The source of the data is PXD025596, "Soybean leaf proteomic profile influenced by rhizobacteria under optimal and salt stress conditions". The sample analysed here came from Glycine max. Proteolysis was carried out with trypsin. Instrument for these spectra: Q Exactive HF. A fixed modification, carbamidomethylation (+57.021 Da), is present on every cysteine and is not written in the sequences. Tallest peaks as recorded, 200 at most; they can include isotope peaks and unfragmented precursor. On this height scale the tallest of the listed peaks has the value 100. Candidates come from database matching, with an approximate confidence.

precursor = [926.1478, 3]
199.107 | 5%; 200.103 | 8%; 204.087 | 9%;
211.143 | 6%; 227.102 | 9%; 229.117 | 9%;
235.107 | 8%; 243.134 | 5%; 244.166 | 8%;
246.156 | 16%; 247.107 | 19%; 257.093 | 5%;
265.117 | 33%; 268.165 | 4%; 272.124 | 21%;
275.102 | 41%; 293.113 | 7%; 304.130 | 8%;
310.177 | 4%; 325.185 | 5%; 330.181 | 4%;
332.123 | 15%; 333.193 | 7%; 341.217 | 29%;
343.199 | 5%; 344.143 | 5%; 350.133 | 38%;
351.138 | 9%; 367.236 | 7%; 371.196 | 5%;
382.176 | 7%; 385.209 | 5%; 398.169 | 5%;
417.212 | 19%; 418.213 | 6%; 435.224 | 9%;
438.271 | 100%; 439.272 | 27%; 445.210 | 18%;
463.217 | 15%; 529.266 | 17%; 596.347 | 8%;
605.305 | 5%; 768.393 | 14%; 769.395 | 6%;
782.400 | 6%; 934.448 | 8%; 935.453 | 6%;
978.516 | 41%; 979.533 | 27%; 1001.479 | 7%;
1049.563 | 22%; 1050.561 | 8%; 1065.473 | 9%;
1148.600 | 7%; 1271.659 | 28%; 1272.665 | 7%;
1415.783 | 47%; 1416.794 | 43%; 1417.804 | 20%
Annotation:
438.27: y4
1415.78: y15
1416.79: y15 13C
978.52: y10
275.10: b2-H2O
350.13: b3
265.12: a2
341.22: y3
439.27: y4 13C
1049.56: y11
272.12: internal VDG
1417.80: y15 13C2
445.21: b4-H2O
332.12: b3-H2O
463.22: b4
768.39: y8
229.12: internal ID
351.14: b3 13C
435.22: a4
596.35: y6
244.17: y2
1050.56: y11 13C
293.11: b2
367.24: internal PGLV
1148.60: y24-H2O++
769.40: y8 13C
211.14: internal PI
385.21: internal GLVD
344.14: internal IDD
268.17: internal PGL
Top hit: EYGLVDGVIDDGKPGLVAPIGDASPPPK
Estimated confidence: 90%
Modifications: none
Elemental formula: C125H198N30O41
Mass error: -4.1 ppm
Bonds covered: 11 of 27
Neutral mass: 2775.422 Da